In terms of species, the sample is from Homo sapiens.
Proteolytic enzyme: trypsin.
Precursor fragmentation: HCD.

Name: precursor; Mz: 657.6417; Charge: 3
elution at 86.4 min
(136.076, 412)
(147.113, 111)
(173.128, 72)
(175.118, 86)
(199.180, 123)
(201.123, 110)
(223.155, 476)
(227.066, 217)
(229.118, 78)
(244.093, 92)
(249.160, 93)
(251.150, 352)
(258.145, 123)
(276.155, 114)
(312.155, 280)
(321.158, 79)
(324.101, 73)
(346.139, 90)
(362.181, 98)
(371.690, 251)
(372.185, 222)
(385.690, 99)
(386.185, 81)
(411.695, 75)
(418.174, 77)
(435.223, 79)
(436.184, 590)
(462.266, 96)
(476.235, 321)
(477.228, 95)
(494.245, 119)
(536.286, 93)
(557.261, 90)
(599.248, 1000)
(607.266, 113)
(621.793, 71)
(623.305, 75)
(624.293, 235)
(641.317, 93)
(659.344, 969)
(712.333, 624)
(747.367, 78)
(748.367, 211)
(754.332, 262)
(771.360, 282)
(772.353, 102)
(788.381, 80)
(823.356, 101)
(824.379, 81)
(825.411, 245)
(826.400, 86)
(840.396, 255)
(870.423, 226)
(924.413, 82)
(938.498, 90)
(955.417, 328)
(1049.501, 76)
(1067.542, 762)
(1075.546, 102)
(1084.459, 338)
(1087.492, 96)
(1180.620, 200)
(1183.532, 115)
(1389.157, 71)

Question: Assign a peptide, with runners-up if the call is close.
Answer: [+43.0058]-QKGHFFVEDQIYC[+57.0215]EK
ID confidence: very high, 99%
Competing matches: none

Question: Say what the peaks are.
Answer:
| m/z | ion |
|---|---|
| 136.076 | Y immonium |
| 147.113 | y1 |
| 201.123 | internal VE-28 |
| 229.118 | internal VE |
| 244.093 | internal DQ |
| 258.145 | y2-18 |
| 276.155 | y2 |
| 312.155 | b5-18(2+) |
| 321.158 | b5(2+) |
| 324.101 | internal YC[+57.0215] |
| 385.690 | b6-18(2+) |
| 386.185 | b6-17(2+) |
| 411.695 | y6-18(2+) |
| 418.174 | y3-18 |
| 435.223 | b7-18(2+) |
| 436.184 | y3 |
| 476.235 | b4-18 |
| 494.245 | b4 |
| 557.261 | b9-18(2+) |
| 599.248 | y4 |
| 623.305 | b5-18 |
| 624.293 | b5-17 |
| 641.317 | b5 |
| 712.333 | y5 |
| 771.360 | b6-17 |
| 788.381 | b6 |
| 823.356 | y6-17 |
| 840.396 | y6 |
| 870.423 | b7-17 |
| 955.417 | y7 |
| 1084.459 | y8 |
| 1183.532 | y9 |

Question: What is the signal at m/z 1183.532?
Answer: m/z 1183.532 corresponds to y9, i.e. the last 9 residues (VEDQIYCEK), charge 1+.

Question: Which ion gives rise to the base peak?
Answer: m/z 599.248 is identified as y4, representing the last 4 residues (YCEK), charge 1+.

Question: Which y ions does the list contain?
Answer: y1, y2, y3, y4, y5, y6, y7, y8 and y9.

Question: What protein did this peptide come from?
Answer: PDZ and LIM domain protein 1 (PDLIM1, O00151), residues 295 to 309.